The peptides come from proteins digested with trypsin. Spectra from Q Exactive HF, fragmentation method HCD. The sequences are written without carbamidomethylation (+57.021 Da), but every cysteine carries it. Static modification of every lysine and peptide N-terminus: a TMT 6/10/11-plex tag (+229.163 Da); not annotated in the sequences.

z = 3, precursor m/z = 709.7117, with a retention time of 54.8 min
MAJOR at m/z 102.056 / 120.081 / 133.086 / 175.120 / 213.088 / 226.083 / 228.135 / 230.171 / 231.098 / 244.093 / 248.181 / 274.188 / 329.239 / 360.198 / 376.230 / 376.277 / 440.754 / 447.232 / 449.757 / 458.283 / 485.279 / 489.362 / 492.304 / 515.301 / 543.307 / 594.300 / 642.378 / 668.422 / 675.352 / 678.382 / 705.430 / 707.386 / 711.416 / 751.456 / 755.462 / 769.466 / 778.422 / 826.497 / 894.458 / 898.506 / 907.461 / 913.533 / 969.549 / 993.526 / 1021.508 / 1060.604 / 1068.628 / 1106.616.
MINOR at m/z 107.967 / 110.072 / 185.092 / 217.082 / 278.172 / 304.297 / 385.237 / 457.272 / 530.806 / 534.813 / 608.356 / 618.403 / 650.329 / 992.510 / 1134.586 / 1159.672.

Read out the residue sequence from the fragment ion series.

Precursor record: m/z 709.7117 | charge 3+ | neutral mass 2126.113 Da.

Starting from water plus a proton (19.018), the y series reads from the C-terminus:
y1 175.120: +156.102 = R
y3 360.198: +185.078 = tentatively A + N, or G + Q, order unknown
y4 447.232: +87.034 = S
y5 594.300: +147.068 = F
y6 707.386: +113.086 = L/I
y7 778.422: +71.036 = A
y8 907.461: +129.039 = E
y9 1021.508: +114.047 = N
y10 1134.586: +113.078 = L/I
Last y ion to whole peptide (MH+): 992.53 = unidentified residues

b series, N-terminal end first, starting from the mass of a proton (1.007):
b1 329.239: +328.232 = V with the terminal +229.16
b2 492.304: +163.065 = Y
b3 678.382: +186.078 = W
b5 894.458: +216.076 = tentatively D + T, or E + S, order unknown
b6 993.526: +99.068 = V
b7 1106.616: +113.090 = L/I

Partial sequence: VYW<gap 216.076>VLNEALFS<gap 185.078>R. L stands for leucine or isoleucine, which have the same mass.

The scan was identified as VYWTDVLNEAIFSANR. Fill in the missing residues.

The gap of 216.076 is TD, calculated 216.075.
The gap of 185.078 is AN, calculated 185.080.
The peptide's calculated mass is 2126.100 Da.

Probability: 99%
Ions assigned:
102.056 Imm-E
120.081 Imm-F
175.120 y1
230.171 intact tag
329.239 b1
360.198 y3
447.232 y4
492.304 b2
594.300 y5
678.382 b3
707.386 y6
778.422 y7
894.458 b5
907.461 y8
993.526 b6
1021.508 y9
1106.616 b7
1134.586 y10